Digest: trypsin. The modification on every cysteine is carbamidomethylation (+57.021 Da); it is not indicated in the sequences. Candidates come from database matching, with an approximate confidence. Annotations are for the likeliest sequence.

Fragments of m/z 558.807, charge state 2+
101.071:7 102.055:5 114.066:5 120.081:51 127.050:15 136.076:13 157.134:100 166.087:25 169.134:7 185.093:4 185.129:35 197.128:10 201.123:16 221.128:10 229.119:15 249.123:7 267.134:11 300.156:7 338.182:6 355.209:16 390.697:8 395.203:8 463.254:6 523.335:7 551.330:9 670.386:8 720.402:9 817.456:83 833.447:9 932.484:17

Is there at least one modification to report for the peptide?
No reportable modification.

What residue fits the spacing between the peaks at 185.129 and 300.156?
Gap of 115.027 observed, consistent with residue mass 115.027 for aspartate (D).

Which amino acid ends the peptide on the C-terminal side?
That is phenylalanine (F).

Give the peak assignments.
166.087 y1+ +F
267.134 y2+ +T
463.254 y4+ +PV
720.402 y6+ +TR
817.456 y7+ +P
932.484 y8+ +D
185.129 b2+ +AL
300.156 b3+ +D
249.123 y2-H2O+
833.447 b8-NH3+
157.134 a2+
169.134 internal PV-CO
197.128 internal PV
201.123 internal VT
229.119 internal LD
355.209 internal PTR
551.330 internal PTRPV
120.081 imm(F)

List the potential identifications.
ALDPTRPVTF, 0.99

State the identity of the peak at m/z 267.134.
Ion: y2+. m/z: 267.134. Corresponds to the last 2 residues (TF), charge 1+.